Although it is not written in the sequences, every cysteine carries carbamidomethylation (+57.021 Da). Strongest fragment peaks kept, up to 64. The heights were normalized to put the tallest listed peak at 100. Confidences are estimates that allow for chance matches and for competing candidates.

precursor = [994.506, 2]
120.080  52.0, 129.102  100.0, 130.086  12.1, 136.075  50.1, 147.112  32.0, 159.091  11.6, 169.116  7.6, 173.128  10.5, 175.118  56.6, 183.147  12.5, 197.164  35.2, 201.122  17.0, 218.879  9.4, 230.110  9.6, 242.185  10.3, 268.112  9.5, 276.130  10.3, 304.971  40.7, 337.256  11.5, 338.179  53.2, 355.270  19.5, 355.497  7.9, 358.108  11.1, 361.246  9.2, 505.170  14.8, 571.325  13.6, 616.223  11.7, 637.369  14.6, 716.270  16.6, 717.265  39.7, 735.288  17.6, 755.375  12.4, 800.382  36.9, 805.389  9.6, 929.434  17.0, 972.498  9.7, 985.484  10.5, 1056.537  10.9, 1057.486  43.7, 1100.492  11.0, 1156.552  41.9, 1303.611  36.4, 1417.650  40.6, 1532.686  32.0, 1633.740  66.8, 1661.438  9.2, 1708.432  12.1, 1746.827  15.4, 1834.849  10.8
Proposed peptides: {"KLITDNFVQEGYLEYR": "99%"}
Modified residues: none
Monoisotopic mass: 1987.0051 Da
Bond coverage: 11 of 15
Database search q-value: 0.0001
From protein: MAGE family member A10 (Magea10, A2AMW4)
Species: Mus musculus
Observed mass: 1986.997 Da
Annotated peaks:
  120.080 F immonium
  136.075 Y immonium
  175.118 y1
  242.185 b2
  337.256 b3-18
  338.179 y2
  355.270 b3
  800.382 y6
  929.434 y7
  985.484 parent-18^2
  1057.486 y8
  1156.552 y9
  1303.611 y10
  1417.650 y11
  1532.686 y12
  1633.740 y13
  1746.827 y14

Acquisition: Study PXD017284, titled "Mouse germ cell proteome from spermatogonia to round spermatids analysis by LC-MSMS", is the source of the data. The sample derives from Mus musculus. Recorded for this sample: material: male germ cells; fraction: fraction 3. Proteins were subjected to digestion with trypsin. Instrument used: Q Exactive HF. Fragmentation used: HCD.